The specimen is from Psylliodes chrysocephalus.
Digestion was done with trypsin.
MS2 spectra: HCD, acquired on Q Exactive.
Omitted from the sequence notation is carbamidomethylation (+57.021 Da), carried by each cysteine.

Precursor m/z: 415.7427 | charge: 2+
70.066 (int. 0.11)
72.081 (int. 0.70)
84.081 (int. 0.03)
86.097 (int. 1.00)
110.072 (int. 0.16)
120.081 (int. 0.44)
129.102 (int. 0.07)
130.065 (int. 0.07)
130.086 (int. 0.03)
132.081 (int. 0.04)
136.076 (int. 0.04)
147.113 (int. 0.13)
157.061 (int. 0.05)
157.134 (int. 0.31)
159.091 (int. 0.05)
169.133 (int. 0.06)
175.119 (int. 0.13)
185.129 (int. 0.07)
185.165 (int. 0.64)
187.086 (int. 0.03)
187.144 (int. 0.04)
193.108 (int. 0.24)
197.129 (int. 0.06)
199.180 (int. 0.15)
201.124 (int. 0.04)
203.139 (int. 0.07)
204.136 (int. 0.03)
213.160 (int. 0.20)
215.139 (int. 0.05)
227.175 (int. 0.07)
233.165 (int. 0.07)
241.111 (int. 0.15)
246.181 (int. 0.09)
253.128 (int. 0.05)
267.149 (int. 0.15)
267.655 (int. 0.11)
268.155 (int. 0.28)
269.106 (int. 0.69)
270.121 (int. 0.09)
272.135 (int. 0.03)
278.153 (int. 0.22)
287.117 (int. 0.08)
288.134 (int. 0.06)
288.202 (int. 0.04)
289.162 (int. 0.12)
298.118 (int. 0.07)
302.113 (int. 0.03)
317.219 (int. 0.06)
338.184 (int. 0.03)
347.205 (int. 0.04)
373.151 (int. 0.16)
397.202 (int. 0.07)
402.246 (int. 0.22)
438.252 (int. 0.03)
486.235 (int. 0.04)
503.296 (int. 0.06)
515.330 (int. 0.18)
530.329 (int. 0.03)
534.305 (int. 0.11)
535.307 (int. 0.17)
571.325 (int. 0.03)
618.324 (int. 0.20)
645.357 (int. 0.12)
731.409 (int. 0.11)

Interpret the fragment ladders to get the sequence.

With m/z 415.7427 and charge 2+, the precursor has a neutral mass of 829.471 Da.

y-ion ladder, read starting at the C-terminus, from H2O plus a proton (19.018):
y1 147.113: +128.095 = K
y2 246.181: +99.068 = V
y3 317.219: +71.038 = A
y4 503.296: +186.077 = W
y5 618.324: +115.028 = D
y6 731.409: +113.085 = L/I
Taking the last y ion from MH+ leaves 99.07 = V

The matched peptide reads VLDWAVK and has a calculated mass of 829.470 Da. Caveat: nothing in these steps tells L from I.

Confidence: confident, 99%
Assignments: 147.113 y1 | 246.181 y2 | 317.219 y3 | 503.296 y4 | 618.324 y5 | 731.409 y6 | 213.160 b2 | 129.102 y1-H2O | 130.086 y1-NH3 | 185.165 a2 | 373.151 DWA internal | 486.235 LDWA internal | 72.081 V immonium | 84.081 K-NH3 immonium | 86.097 L/I immonium | 159.091 W immonium